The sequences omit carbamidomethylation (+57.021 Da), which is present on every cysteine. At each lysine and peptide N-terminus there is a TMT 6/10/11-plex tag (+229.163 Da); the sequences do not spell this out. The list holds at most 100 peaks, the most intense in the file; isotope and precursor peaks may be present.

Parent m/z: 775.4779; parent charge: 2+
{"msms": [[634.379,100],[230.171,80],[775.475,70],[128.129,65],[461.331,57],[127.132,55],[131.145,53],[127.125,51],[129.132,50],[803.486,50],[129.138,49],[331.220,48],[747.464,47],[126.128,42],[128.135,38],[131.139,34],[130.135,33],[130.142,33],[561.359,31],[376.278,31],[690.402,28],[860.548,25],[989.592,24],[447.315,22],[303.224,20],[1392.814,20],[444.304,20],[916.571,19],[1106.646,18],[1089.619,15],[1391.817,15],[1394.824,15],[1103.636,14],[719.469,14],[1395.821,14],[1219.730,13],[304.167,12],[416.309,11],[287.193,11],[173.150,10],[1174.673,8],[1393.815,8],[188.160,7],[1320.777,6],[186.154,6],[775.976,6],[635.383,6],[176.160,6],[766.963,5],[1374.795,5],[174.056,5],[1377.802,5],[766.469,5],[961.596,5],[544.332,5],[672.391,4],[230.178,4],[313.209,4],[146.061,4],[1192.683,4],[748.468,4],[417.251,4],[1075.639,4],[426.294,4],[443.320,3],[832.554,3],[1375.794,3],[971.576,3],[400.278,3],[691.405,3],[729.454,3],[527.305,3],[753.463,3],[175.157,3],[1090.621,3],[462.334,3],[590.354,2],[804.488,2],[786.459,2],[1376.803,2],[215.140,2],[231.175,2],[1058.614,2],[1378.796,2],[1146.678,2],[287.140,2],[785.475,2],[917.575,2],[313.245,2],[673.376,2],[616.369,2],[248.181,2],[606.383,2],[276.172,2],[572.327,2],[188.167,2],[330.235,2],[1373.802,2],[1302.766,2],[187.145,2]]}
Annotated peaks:
376.278: y1
447.315: y2
561.359: y3
690.402: y4
803.486: y5
916.571: y6
1106.646: y7
1219.730: y8
331.220: b1
444.304: b2
634.379: b3
747.464: b4
860.548: b5
989.592: b6
1103.636: b7
1174.673: b8
544.332: y3-17
672.391: y4-18
673.376: y4-17
785.475: y5-18
786.459: y5-17
1089.619: y7-17
426.294: b2-18
616.369: b3-18
729.454: b4-18
971.576: b6-18
303.224: a1
416.309: a2
606.383: a3
719.469: a4
832.554: a5
961.596: a6
1075.639: a7
1146.678: a8
766.469: precursor-18(2+)
766.963: precursor-17(2+)
775.475: precursor(2+)
276.172: int LW[Trp->Kynurenin]-28
304.167: int LW[Trp->Kynurenin]
417.251: int LW[Trp->Kynurenin]I
230.171: intact tag
126.128: tag reporter
127.125: tag reporter
127.132: tag reporter
128.129: tag reporter
128.135: tag reporter
129.132: tag reporter
129.138: tag reporter
130.135: tag reporter
130.142: tag reporter
131.139: tag reporter
131.145: tag reporter
231.175: intact tag 13C
635.383: b3 13C
691.405: y4 13C
748.468: b4 13C
775.976: precursor(2+) 13C
804.488: y5 13C
917.575: y6 13C
1090.621: y7-17 13C
First choice: TLW[Trp->Kynurenin]ILENAK (prob. 0.90)
Modified residues: oxidation to kynurenine on W3; Theoretical neutral mass: 1548.9281 Da; Precursor error: +8.5 ppm; Bonds covered: 8 of 8; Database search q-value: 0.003; Observed mass: 1548.941 Da; Stretches of unproven order: none

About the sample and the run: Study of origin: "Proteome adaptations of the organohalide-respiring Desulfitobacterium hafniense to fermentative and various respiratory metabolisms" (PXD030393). In terms of species, the sample is from Desulfitobacterium hafniense DCB-2. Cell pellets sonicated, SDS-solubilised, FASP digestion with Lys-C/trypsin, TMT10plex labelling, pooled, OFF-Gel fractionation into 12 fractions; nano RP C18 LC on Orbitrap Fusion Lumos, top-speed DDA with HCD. The sample: strain: DCB-2; material: cells; extract: OFF-Gel peptide fraction; fraction: 07. Cleaved with trypsin. Spectra were acquired by HCD fragmentation; the instrument was Orbitrap Fusion Lumos.